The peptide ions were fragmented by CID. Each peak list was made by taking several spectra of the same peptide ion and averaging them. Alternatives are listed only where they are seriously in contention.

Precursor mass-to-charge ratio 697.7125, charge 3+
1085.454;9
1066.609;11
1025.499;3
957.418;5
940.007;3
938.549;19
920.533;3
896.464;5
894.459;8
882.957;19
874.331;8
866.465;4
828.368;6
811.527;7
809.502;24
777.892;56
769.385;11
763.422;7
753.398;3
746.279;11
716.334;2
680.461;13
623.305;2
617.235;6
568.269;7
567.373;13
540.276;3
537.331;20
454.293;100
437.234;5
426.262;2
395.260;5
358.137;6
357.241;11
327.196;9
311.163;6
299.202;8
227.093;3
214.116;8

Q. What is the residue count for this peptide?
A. It has 19 residues.

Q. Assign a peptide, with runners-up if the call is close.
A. AAALPLPEMMQQ(+0.98)EIIPPLK - fairly high

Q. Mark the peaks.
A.
- 214.116: b3
- 299.202: a4
- 327.196: b4
- 357.241: y3
- 358.137: internal PEM
- 395.260: internal ALPL
- 437.234: internal PLPE
- 454.293: y4
- 537.331: b6
- 567.373: y5
- 568.269: internal PLPEM
- 617.235: internal PEMMQ
- 680.461: y6
- 746.279: internal PEMMQQ(+0.98)
- 763.422: b8
- 769.385: y13-NH3^2+
- 777.892: y13^2+
- 809.502: y7
- 866.465: a9
- 882.957: y15^2+
- 894.459: b9
- 920.533: y8-H2O
- 938.549: y8
- 1025.499: b10
- 1066.609: y9

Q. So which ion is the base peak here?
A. The peak at m/z 454.293 is y4: the last 4 residues (PPLK), charge 1+.

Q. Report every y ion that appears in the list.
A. y3, y4, y5, y6, y7, y8, y9, y13 and y15.